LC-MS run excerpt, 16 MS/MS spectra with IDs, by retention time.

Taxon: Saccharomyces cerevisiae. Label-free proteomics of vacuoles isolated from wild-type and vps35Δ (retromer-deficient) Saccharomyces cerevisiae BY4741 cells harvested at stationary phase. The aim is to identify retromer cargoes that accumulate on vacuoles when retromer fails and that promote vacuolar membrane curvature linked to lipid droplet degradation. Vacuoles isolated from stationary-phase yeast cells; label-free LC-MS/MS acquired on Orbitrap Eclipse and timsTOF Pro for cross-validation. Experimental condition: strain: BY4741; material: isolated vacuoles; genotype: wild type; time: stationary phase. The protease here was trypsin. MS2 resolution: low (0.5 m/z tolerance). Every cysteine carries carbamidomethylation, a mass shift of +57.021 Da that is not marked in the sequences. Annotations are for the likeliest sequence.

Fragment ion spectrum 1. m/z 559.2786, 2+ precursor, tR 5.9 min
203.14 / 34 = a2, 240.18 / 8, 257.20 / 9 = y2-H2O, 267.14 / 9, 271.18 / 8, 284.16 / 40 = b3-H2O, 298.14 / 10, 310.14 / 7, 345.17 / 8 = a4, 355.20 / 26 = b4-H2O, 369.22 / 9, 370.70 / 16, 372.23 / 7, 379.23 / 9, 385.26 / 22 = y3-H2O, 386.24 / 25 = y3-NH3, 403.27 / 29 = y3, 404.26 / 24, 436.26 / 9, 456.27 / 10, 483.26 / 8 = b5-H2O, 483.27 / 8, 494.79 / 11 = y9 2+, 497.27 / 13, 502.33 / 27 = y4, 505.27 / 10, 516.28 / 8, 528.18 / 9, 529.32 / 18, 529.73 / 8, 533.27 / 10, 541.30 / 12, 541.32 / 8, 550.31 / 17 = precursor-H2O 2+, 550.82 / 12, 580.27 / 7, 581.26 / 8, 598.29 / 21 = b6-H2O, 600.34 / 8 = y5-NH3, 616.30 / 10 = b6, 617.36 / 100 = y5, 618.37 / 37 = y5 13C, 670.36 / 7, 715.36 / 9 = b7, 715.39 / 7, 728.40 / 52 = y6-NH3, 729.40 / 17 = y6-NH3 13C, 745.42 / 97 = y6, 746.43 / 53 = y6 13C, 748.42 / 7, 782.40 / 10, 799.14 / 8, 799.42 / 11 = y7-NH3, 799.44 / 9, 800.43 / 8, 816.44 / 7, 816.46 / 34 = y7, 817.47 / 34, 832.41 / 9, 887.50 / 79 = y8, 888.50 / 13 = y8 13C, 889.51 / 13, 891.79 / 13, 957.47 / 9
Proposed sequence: ETAAQDVQQK, probability 99%

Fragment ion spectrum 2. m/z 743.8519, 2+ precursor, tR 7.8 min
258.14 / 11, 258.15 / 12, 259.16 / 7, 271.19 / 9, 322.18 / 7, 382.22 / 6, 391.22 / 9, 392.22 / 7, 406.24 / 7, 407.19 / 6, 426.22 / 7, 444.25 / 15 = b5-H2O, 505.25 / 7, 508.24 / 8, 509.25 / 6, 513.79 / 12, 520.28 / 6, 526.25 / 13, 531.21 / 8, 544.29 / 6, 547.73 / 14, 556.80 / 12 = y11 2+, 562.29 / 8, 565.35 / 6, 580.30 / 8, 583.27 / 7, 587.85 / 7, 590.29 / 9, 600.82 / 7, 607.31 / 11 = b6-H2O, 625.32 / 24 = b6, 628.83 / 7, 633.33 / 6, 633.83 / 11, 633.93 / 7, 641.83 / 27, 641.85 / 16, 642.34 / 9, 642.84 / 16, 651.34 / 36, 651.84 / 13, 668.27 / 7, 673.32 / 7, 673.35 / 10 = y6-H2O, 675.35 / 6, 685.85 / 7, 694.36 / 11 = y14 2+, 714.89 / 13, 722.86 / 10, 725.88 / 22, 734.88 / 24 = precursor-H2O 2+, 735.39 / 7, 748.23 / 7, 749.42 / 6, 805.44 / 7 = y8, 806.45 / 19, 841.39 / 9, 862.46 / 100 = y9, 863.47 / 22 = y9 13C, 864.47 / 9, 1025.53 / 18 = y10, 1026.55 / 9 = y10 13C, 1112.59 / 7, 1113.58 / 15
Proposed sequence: VSTSSYGGGQESTVK, probability 90%

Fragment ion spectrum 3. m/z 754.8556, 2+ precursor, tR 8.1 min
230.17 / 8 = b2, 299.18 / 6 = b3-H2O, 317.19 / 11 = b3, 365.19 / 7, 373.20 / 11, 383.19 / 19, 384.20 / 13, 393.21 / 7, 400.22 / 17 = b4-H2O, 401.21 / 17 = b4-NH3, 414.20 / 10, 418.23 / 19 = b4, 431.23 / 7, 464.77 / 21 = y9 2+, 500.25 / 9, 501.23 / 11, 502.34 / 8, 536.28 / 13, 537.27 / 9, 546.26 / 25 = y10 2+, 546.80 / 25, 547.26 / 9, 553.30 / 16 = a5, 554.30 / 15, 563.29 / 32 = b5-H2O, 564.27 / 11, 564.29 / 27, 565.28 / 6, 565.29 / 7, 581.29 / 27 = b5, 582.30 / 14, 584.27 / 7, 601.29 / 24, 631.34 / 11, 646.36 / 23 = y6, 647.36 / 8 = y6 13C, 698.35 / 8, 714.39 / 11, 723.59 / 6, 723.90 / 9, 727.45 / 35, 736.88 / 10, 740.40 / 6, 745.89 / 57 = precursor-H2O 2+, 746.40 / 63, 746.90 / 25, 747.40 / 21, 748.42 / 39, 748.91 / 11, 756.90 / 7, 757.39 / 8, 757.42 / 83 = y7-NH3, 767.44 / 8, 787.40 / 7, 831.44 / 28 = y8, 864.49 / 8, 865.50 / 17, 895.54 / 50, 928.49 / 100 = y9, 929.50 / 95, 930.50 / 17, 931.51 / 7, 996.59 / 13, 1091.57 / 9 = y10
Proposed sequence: QTSTYPGQGM[Oxidation]PTPK, probability 85% or anything else, probability 15%

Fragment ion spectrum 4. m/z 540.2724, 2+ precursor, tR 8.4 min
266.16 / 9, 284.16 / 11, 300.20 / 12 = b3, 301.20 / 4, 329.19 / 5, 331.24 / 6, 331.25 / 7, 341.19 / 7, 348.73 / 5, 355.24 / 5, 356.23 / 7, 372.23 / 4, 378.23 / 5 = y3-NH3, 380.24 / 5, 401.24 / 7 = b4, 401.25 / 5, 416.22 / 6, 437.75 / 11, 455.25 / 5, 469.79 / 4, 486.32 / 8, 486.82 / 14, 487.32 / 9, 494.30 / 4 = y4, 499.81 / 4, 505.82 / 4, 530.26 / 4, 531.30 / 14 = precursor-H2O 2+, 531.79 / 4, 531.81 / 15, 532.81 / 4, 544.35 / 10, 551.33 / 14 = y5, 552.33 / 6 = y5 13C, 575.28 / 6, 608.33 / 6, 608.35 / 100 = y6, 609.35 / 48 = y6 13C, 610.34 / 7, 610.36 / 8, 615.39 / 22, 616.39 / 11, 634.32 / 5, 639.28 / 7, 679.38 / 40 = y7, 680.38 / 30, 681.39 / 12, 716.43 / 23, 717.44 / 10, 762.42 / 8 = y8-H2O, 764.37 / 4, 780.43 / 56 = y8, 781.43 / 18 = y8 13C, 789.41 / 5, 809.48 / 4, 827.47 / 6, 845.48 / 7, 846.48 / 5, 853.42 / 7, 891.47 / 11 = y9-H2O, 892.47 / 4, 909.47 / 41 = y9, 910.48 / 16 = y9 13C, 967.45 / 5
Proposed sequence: GIETAGGVM[Oxidation]TK, probability 99%

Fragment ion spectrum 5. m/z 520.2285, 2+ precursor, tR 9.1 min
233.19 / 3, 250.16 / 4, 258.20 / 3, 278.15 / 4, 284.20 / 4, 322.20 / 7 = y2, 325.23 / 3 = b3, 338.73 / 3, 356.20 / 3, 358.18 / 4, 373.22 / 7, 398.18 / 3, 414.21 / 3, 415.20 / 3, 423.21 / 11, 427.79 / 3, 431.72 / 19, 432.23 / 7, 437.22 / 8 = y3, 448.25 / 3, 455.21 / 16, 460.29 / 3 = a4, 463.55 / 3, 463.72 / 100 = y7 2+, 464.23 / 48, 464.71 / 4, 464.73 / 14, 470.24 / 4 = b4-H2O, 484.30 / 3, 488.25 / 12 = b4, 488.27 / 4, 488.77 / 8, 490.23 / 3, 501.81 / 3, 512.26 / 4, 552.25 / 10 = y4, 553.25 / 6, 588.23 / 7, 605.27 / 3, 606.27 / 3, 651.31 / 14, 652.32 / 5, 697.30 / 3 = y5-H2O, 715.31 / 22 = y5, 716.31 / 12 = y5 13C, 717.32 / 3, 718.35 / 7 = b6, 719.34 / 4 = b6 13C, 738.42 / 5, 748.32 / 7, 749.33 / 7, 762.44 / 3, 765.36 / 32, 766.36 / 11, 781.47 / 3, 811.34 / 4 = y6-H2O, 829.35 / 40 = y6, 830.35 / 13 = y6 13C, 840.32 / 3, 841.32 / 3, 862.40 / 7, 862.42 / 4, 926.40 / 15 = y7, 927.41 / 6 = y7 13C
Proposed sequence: LPNYDDM[Oxidation]R, probability 99%

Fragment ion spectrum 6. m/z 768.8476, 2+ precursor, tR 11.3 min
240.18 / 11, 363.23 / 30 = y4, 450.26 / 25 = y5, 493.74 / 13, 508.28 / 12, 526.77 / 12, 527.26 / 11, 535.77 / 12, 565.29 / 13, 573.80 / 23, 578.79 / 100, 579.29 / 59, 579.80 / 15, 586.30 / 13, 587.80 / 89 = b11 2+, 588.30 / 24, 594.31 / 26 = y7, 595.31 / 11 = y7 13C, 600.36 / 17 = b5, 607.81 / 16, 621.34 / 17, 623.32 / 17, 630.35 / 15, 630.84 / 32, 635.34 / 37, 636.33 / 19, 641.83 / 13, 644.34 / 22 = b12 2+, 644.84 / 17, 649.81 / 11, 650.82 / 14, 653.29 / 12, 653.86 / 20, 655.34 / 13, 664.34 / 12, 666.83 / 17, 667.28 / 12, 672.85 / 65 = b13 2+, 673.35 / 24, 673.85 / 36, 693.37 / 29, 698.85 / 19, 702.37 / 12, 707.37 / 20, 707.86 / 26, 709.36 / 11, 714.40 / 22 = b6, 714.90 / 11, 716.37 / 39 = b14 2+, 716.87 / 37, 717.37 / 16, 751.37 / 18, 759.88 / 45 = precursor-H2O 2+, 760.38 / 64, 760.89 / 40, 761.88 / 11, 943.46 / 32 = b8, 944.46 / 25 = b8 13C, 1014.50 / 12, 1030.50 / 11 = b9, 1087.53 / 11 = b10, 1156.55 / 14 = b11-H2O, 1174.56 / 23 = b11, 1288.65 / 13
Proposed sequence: VSLYHNDNSGSIGSS, probability 99%

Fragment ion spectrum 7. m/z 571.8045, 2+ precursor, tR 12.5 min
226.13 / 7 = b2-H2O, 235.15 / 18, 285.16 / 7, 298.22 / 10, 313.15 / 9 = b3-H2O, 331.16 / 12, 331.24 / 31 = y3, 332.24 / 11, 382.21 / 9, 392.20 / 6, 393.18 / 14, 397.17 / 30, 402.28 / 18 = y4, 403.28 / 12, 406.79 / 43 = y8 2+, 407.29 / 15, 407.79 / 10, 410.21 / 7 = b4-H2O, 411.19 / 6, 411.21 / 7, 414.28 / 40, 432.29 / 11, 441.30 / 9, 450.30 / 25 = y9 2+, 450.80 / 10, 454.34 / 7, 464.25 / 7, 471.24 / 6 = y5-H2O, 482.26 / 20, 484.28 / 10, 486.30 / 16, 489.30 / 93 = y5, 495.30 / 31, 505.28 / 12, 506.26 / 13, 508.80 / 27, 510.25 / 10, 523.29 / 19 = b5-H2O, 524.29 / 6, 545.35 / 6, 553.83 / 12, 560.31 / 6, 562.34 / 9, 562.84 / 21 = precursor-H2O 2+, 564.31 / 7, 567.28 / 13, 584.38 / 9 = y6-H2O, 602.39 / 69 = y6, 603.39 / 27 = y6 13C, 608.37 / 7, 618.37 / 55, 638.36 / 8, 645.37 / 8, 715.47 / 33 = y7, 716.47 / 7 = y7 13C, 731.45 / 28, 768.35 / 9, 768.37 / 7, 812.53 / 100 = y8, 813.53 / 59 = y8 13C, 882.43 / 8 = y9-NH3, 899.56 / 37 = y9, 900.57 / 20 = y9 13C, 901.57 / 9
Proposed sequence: ENSPLLSAPSK, probability 99%

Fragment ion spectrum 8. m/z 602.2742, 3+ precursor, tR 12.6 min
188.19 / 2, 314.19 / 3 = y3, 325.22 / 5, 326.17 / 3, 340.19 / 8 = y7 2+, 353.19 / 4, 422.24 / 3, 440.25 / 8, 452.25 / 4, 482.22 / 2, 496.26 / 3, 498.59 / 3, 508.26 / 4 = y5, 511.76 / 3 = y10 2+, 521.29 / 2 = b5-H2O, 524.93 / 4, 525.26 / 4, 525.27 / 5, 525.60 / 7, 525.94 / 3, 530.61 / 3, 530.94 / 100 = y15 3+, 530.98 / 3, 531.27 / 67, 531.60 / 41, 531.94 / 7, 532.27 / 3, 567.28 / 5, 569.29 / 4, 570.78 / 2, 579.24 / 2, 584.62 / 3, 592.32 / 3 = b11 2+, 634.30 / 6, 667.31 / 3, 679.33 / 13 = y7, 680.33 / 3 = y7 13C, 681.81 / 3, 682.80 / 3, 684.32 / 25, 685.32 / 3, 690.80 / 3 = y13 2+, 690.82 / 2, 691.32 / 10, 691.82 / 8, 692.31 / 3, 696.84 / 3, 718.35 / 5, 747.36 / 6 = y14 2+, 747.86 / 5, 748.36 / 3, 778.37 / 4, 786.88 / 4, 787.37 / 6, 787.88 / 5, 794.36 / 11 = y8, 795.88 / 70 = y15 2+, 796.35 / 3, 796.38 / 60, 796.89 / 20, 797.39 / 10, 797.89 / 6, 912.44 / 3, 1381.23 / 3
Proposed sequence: TIPLNDEDLDGNGHGTH, probability 99%

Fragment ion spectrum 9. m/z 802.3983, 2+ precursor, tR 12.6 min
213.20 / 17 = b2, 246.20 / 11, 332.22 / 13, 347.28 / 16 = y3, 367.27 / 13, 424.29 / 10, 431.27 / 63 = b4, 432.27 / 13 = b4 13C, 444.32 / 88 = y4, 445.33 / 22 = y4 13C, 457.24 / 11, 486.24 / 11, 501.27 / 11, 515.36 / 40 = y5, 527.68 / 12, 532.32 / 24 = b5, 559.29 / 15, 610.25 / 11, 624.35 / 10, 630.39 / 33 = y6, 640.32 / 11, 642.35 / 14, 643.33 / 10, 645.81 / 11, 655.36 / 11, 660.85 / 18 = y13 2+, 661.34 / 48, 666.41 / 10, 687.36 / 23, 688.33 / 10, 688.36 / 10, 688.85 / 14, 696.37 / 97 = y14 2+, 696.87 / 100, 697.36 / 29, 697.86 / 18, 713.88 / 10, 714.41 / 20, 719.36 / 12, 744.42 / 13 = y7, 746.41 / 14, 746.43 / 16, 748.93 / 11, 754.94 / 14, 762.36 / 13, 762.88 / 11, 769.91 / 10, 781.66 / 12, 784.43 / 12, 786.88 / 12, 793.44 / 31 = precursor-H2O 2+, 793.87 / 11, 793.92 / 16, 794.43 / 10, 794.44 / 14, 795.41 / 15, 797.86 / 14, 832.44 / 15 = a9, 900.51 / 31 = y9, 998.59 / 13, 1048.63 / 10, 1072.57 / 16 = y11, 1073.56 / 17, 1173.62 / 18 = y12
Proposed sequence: LVAM[Oxidation]TGDGVNDAPSLK, probability 99%

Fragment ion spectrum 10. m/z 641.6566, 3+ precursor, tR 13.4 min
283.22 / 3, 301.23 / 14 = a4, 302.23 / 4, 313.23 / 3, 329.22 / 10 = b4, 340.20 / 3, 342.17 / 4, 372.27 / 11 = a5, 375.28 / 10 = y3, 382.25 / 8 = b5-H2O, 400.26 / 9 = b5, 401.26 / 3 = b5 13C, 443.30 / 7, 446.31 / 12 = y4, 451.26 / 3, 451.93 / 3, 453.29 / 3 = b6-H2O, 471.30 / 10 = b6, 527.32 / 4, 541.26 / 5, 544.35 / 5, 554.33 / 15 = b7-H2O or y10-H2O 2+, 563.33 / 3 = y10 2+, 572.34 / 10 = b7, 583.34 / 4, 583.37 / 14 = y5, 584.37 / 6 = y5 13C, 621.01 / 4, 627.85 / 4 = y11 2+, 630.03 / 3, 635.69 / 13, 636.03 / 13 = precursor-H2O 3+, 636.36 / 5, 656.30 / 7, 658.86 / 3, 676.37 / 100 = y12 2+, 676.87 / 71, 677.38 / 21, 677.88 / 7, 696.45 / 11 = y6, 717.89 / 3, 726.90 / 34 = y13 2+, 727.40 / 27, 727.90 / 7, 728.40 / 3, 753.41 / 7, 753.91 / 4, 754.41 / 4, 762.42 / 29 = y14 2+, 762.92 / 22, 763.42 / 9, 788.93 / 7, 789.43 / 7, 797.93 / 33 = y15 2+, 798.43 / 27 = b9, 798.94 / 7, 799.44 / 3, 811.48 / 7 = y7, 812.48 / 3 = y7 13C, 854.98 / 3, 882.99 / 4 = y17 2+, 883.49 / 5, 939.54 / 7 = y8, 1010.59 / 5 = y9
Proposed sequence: GTGLAATPEDAQDIHASIR, probability 99%

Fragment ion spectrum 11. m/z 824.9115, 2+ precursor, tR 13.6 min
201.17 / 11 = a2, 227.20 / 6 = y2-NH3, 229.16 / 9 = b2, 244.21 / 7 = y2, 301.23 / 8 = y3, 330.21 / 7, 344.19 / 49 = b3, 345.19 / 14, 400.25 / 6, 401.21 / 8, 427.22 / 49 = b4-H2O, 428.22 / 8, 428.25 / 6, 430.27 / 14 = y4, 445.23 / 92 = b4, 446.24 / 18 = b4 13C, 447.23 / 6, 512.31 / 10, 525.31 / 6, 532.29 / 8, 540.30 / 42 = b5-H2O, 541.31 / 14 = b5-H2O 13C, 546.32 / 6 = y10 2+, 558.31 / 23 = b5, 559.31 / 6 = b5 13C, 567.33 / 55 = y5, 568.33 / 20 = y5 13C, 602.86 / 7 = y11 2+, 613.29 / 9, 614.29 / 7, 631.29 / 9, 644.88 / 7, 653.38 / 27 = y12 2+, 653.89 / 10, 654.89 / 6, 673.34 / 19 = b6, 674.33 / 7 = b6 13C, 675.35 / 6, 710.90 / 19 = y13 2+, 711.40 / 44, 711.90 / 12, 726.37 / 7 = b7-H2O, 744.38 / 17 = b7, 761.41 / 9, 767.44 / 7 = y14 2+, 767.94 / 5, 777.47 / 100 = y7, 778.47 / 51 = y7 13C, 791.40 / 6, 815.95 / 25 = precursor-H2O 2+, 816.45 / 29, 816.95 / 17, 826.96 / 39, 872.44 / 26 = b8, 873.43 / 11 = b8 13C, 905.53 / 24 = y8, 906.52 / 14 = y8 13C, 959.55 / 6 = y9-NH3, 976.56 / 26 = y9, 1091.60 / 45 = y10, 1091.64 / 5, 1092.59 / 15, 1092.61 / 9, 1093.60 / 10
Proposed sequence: DIDTIDAQPLHEGPK, probability 99%

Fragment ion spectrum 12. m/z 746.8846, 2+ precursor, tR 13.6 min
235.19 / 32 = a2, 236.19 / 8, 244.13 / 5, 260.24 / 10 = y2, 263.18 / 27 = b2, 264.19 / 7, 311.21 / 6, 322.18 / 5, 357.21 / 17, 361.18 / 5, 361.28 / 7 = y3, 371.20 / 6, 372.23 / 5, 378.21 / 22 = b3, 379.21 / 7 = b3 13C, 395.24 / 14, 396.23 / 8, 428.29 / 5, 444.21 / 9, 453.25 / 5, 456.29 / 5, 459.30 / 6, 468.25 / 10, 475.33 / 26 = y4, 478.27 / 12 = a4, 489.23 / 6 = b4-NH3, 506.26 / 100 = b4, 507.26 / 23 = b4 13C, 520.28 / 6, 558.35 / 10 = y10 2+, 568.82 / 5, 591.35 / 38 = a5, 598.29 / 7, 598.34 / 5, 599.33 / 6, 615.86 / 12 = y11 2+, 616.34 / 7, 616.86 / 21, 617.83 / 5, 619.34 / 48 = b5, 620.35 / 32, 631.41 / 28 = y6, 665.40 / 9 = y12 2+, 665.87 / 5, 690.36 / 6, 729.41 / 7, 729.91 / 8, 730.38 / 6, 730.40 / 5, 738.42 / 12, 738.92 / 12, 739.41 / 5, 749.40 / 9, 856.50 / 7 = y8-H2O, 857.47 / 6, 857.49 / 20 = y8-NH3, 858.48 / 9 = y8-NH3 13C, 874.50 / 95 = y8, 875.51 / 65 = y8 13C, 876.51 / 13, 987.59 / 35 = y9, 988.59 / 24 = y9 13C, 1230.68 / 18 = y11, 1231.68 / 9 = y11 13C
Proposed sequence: YVDQIQDGVNTIK, probability 99%

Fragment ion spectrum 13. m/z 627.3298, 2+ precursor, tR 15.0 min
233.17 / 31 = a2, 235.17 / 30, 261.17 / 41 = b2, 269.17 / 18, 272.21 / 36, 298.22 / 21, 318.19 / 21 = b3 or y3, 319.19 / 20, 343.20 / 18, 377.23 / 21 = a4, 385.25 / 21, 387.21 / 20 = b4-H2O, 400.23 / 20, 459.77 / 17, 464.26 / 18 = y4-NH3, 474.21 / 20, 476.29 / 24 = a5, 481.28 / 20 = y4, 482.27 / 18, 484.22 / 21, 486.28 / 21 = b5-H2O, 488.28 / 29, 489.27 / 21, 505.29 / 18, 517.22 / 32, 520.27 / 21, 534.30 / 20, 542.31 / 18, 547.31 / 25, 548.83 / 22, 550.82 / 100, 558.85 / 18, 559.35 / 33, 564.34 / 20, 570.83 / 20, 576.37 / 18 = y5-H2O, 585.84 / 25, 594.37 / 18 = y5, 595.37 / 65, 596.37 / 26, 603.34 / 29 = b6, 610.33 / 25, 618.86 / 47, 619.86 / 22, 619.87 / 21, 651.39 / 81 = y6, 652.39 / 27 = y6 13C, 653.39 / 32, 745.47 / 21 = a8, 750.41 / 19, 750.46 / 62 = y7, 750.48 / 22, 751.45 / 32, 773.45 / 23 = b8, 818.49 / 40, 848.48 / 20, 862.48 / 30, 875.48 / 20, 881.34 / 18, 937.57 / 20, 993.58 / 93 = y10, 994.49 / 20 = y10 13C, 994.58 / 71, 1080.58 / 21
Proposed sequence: M[Oxidation]IGSVVGIYNGK, probability 99%

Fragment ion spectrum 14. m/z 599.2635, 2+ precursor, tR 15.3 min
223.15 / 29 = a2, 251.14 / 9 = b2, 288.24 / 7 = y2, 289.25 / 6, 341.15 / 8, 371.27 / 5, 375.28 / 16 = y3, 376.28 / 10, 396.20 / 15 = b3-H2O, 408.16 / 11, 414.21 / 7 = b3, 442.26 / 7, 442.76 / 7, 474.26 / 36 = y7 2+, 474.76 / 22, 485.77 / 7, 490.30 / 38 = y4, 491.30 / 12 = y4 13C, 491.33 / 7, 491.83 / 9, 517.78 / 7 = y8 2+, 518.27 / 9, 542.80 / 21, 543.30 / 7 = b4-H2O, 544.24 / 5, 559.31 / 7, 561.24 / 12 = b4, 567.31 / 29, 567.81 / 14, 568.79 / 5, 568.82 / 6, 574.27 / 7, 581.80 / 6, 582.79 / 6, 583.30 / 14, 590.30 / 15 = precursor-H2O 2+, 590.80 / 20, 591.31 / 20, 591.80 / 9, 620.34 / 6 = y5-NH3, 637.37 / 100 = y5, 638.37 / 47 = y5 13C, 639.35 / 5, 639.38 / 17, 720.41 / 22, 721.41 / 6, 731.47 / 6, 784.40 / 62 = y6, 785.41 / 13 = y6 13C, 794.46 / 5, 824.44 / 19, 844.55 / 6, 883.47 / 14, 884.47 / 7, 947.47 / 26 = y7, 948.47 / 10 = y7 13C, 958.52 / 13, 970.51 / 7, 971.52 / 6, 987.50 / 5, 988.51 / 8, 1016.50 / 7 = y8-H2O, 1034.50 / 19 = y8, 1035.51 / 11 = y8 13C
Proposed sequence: YSYM[Oxidation]FDSLR, probability 99%

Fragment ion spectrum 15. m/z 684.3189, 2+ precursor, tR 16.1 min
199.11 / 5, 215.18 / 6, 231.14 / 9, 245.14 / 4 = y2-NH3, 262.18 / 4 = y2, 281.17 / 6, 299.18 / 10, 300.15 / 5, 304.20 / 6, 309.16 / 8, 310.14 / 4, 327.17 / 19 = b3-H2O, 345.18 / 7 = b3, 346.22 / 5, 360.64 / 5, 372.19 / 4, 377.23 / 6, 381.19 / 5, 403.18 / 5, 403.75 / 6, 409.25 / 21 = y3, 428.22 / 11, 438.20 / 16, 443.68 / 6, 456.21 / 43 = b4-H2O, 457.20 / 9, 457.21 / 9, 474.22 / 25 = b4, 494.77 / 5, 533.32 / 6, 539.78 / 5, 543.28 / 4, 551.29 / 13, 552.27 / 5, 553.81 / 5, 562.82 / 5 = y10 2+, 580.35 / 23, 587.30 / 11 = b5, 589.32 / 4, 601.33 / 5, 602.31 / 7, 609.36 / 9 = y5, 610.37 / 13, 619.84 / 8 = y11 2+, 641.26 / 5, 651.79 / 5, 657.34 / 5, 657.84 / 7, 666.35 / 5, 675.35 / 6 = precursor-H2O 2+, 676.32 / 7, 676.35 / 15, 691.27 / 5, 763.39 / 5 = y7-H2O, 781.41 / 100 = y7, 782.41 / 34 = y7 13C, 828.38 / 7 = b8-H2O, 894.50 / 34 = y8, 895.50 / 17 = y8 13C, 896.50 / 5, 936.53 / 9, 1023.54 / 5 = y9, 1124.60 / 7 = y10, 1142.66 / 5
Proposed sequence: ENTEIGDSIFDK, probability 99%

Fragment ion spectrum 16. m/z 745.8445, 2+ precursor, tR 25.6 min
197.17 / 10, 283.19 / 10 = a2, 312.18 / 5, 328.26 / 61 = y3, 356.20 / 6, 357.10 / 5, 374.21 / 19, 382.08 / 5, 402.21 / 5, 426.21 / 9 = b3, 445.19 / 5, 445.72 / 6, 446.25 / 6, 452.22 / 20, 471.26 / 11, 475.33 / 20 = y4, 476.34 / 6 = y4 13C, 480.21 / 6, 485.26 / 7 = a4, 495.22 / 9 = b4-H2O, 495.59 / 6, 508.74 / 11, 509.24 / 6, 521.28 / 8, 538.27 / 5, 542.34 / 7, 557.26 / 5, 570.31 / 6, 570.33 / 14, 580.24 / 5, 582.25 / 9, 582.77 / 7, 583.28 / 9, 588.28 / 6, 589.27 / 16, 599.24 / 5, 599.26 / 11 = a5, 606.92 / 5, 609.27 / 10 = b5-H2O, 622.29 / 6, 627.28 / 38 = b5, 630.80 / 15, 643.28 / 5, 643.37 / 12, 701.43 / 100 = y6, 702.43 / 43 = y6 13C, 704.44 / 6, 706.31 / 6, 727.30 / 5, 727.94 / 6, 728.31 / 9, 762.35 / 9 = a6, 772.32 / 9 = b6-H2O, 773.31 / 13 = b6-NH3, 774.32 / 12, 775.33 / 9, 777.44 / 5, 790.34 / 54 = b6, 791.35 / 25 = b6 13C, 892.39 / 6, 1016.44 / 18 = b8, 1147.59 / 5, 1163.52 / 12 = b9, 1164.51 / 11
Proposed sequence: FYDSNYPEFPVL, probability 90%